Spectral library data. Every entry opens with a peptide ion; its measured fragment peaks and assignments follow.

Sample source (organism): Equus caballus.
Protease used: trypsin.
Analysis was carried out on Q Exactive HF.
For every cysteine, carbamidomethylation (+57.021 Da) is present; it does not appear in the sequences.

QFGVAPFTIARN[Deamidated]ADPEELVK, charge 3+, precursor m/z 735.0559
714.41; 100 y6,
147.11; 93 y1,
987.49; 91,
231.11; 85,
230.13; 84,
387.20; 81,
248.14; 66 a2,
130.09; 64 y1-NH3,
356.15; 55 internal-PEE,
1058.53; 49,
136.08; 47,
259.11; 44 b2-NH3,
246.18; 43 y2,
258.12; 39 b2-H2O,
1214.62; 36,
414.21; 35 b4-H2O,
469.23; 35 internal-PEEL,
227.10; 33,
186.09; 33,
801.43; 32,
244.17; 32,
386.22; 32,
872.47; 32,
217.13; 31,
175.12; 28,
333.16; 26 b3,
288.14; 26,
1342.63; 24,
315.15; 24 b3-H2O,
303.76; 23,
900.47; 23 y8,
276.13; 22 b2,
217.10; 22,
488.31; 22 y4,
485.25; 22 b5-H2O,
359.27; 21 y3,
157.10; 20,
316.13; 19 b3-NH3,
185.17; 19,
191.08; 19,
415.20; 18 b4-NH3,
185.09; 18,
346.18; 18 internal-PFT,
245.13; 18,
243.13; 18,
157.13; 17,
185.13; 16,
261.09; 16,
1028.55; 16,
159.09; 15,
328.17; 15 internal-PFT-H2O,
527.28; 15,
850.95; 14 y15(2+),
465.18; 14,
743.37; 14,
972.53; 14,
736.87; 14,
1096.52; 13,
203.12; 13,
1455.71; 13,
328.19; 13,
213.16; 13,
254.15; 12,
233.10; 12,
215.14; 8,
568.30; 8 internal-PEELV,
169.10; 8,
199.11; 8,
141.10; 8,
1413.66; 7,
204.13; 7,
155.08; 7,
704.41; 7,
201.12; 7,
970.48; 7 b18-H2O(2+),
304.17; 7 internal-FGV,
671.82; 7,
322.16; 7,
1157.59; 7,
802.42; 6 y14(2+),
229.12; 6,
231.10; 6,
540.30; 6,
1213.60; 6,
228.13; 6 internal-GVA,
183.15; 6,
228.17; 6 y2-H2O,
1025.49; 6,
199.18; 6,
529.24; 6,
1569.74; 6,
133.04; 5,
643.33; 5 b12-H2O(2+),
343.23; 5,
213.09; 5,
258.15; 5,
1015.50; 5 y9,
954.46; 5,
1098.50; 5,
997.46; 5
ID confidence: 98%

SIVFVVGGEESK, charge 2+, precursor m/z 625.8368
219.11; 100,
173.13; 63 a2,
955.45; 58,
201.12; 52 b2,
136.08; 51,
267.12; 45,
606.27; 31 y6,
705.34; 24 y7,
247.14; 23,
300.19; 19 b3,
219.15; 18,
175.12; 18,
884.41; 17,
804.41; 16 y8,
951.48; 16 y9,
724.38; 15,
295.11; 13,
174.09; 13,
234.15; 11 y2,
338.18; 10,
451.27; 9,
549.25; 8 y5,
345.18; 8 y3-H2O,
564.35; 7,
1050.55; 7 y10,
1086.49; 7,
392.11; 7,
133.04; 7,
615.29; 6,
346.21; 6 internal-VFV,
321.16; 5,
301.10; 5,
303.76; 5,
387.20; 5,
147.11; 5 y1,
672.31; 4,
434.15; 4,
447.26; 4 b4,
274.12; 4,
363.19; 4 y3,
244.09; 4 internal-GGE,
246.13; 4,
164.07; 4,
178.05; 4,
718.37; 4,
717.37; 4,
414.18; 4,
321.07; 4,
864.44; 3,
373.14; 2 internal-GGEE,
158.09; 2,
255.17; 2,
505.19; 2,
219.13; 2,
343.16; 2 internal-VGGE,
547.23; 2,
835.38; 2,
232.08; 2,
429.25; 2 b4-H2O,
472.20; 2,
282.18; 2 b3-H2O,
301.19; 2,
178.06; 2,
492.23; 2 y4,
1088.48; 2,
434.24; 1,
219.12; 1,
130.09; 1 y1-NH3,
210.09; 1,
157.10; 1,
460.17; 1,
187.07; 1,
518.24; 1,
270.18; 1,
259.09; 1,
620.31; 1,
159.09; 1,
216.13; 1 y2-H2O,
528.32; 1 b5-H2O,
175.09; 1,
171.15; 1,
938.42; 1,
315.17; 1,
522.25; 1,
316.11; 1 internal-GEE,
588.26; 1 y6-H2O,
240.14; 1,
415.23; 1,
474.22; 1 y4-H2O,
147.04; 1,
215.05; 1,
157.08; 1,
343.14; 1,
209.47; 1,
366.15; 1,
334.18; 1,
338.09; 1,
258.14; 1,
203.09; 1
ID confidence: 99%

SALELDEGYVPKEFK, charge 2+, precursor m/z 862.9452
648.37; 100 y5,
226.16; 42 internal-PK,
272.16; 30 b3,
159.08; 26 b2,
197.49; 25,
243.13; 25 internal-LE,
355.20; 21 internal-PKE,
227.14; 21,
215.14; 17 internal-LE-CO,
303.76; 17,
401.20; 17 b4,
136.08; 15 immonium Y,
294.18; 10 y2,
967.52; 10 y8,
147.11; 9 y1,
197.51; 9,
1211.60; 8 y10,
630.36; 8 y5-H2O,
1324.68; 8 y11,
502.27; 8 internal-PKEF,
383.19; 8 b4-H2O,
423.23; 7 y3,
747.44; 6 y6,
1096.58; 6 y9,
314.17; 6 internal-ALE,
529.30; 6,
405.21; 6 y3-H2O,
130.09; 6 y1-NH3,
1680.19; 5,
216.10; 5,
200.18; 5,
404.83; 5,
178.05; 5,
474.27; 5,
585.08; 4,
368.05; 4,
504.35; 4,
136.24; 4,
138.62; 4,
359.01; 4,
225.01; 4,
133.21; 4
ID confidence: 99%